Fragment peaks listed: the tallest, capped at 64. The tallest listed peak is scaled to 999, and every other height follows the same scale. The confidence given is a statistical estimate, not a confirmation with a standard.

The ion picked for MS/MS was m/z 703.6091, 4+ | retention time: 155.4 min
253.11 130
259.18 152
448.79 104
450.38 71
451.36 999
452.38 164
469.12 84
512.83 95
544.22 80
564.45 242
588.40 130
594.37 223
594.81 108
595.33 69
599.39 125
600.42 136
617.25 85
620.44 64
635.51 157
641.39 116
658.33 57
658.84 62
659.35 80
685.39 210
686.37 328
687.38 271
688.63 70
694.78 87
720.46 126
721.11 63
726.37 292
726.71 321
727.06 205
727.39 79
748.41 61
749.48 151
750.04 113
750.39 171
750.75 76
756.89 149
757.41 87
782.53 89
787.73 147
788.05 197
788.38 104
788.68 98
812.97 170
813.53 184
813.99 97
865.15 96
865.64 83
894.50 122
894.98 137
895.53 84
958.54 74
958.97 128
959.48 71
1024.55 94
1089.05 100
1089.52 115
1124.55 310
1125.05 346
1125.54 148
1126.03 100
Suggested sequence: [iTRAQ8plex]-SDLEM[Oxidation]QYETLQEELM[Oxidation]ALK[iTRAQ8plex]
Confidence: 0.99
Modified residues: an iTRAQ 8-plex tag on the N-terminus, oxidation on M5, oxidation on M15 and an iTRAQ 8-plex tag on K18; Formula: C107[13C]14H199N27[15N]2O42S2; Calculated monoisotopic mass: 2810.4179 Da; Mass error: -3.8 ppm; Share of listed intensity explained: 32%; Backbone bonds with an ion: 10 of 17; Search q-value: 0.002; Source protein: Keratin, type I cytoskeletal 9 (KRT9, P35527); Position in protein: 272-289; Organism: Homo sapiens; Stretches of unproven order: S1-L3, Q6-Y7, T9-L10, Q11-L14
Identified fragments: {"451.36": "y1+", "564.45": "y2+", "635.51": "y3+", "782.53": "y4+", "641.39": "y8++", "748.41": "y10++", "812.97": "y11++", "958.54": "y13++", "620.44": "b3+", "749.48": "b4+", "658.84": "b8++", "1089.05": "b15++", "1124.55": "b16++", "512.83": "y6++ or b6++", "894.50": "y12++ or b12++", "1024.55": "y6+ or b6+", "452.38": "y1+ iso1"}

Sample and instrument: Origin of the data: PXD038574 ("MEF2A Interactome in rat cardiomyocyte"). Biological source: Rattus norvegicus. Conditions of this sample: strain: Sprague Dawley; material: primary neonatal cardiomyocytes; treatment: anti-Flag immunoprecipitation; medium: DMEM/F12 with 10% fetal bovine serum; mixed conditions: 3 Flag-MEF2A transfected and 3 non-transfected control IPs. The protein sample was treated with trypsin for digestion. Precursors were fragmented using CID; instrument: Orbitrap Fusion. MS2 resolution: low (0.5 m/z tolerance).